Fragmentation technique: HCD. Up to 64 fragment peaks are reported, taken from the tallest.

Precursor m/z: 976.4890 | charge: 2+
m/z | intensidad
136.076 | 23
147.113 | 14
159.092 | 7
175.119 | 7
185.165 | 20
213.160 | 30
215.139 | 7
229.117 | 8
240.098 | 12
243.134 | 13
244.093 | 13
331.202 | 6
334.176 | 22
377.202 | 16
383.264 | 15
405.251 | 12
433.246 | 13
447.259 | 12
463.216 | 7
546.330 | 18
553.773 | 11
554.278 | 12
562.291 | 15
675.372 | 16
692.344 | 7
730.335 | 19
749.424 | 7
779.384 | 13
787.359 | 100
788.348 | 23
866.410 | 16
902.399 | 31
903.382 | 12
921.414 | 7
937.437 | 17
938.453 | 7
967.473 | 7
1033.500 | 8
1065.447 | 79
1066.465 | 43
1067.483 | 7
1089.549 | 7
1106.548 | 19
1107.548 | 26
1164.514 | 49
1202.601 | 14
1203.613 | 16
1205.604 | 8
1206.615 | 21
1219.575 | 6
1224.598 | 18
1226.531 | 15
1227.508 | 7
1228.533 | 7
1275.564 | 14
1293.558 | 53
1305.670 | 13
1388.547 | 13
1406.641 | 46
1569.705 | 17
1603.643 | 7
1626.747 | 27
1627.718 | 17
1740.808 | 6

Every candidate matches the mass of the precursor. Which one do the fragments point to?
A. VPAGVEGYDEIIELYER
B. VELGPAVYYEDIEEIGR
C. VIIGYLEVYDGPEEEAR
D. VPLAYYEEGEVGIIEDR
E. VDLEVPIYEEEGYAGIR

Which one? C, VIIGYLEVYDGPEEEAR.

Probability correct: 99%
Explained peaks: {"136.076": "imm. Y", "175.119": "y1", "185.165": "a2", "213.160": "b2", "215.139": "int LE-CO", "229.117": "int EV", "243.134": "int LE", "334.176": "int IGY", "383.264": "b4", "447.259": "int IIGY", "463.216": "int GYLE", "546.330": "b5", "730.335": "y6", "787.359": "y7", "967.473": "prec-H2O++", "1065.447": "y9", "1164.514": "y10", "1293.558": "y11", "1406.641": "y12", "1569.705": "y13"}